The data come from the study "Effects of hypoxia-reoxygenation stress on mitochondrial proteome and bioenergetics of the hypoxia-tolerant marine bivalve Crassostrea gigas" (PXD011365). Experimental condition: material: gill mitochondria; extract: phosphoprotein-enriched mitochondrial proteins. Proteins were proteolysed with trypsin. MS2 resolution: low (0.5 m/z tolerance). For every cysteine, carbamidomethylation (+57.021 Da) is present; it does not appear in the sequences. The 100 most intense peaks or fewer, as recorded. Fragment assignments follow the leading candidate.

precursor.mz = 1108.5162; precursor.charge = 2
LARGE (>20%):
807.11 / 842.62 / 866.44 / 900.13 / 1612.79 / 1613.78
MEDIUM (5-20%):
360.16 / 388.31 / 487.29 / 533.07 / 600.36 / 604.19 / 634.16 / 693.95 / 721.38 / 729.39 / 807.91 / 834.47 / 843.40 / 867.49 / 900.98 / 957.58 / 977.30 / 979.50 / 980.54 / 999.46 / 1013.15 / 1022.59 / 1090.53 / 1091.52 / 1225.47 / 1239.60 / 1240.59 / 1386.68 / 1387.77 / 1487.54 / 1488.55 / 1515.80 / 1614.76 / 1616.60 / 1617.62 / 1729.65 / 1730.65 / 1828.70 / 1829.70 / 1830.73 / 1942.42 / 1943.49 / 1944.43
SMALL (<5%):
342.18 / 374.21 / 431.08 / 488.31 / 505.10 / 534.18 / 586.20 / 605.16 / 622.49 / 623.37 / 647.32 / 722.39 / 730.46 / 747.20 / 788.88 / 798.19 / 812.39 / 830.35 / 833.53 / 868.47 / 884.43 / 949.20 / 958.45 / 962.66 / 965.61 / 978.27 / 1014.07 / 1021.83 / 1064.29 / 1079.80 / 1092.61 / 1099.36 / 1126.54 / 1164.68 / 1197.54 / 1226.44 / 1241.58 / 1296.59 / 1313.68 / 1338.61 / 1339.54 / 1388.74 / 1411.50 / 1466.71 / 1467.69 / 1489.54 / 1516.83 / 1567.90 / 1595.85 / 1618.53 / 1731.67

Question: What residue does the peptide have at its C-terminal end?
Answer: Lysine, written K.

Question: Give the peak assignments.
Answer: 388.31 [y3], 487.29 [y4], 488.31 [y4 isotope], 505.10 [a4], 533.07 [b4], 534.18 [b4 isotope], 586.20 [b5-H2O], 600.36 [y5], 604.19 [b5], 605.16 [b5 isotope], 693.95 [y11++], 729.39 [y6], 730.46 [y6 isotope], 807.11 [y13++], 830.35 [b7], 842.62 [y14++], 866.44 [y7], 867.49 [y7 isotope], 900.13 [y15++], 957.58 [y16++], 977.30 [b8], 978.27 [b8 isotope], 979.50 [y8], 980.54 [y8 isotope], 1013.15 [y17-H2O++], 1090.53 [y9-H2O], 1239.60 [y10], 1240.59 [y10 isotope], 1386.68 [y11], 1387.77 [y11 isotope], 1487.54 [b12], 1488.55 [b12 isotope], 1515.80 [y12], 1516.83 [y12 isotope], 1595.85 [y13-NH3], 1612.79 [y13], 1613.78 [y13 isotope], 1616.60 [b13], 1617.62 [b13 isotope], 1729.65 [b14], 1730.65 [b14 isotope], 1828.70 [b15], 1829.70 [b15 isotope]

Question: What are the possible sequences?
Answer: (ac)-MEDDAPEFMEIHEIVIQK
Match confidence: 99%

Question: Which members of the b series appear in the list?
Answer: b4, b5, b7, b8, b12, b13, b14 and b15.

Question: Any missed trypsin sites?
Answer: There are none.

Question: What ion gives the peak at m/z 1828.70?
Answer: The peak at m/z 1828.70 belongs to b15, i.e. the first 15 residues (MEDDAPEFMEIHEIV), charge 1+.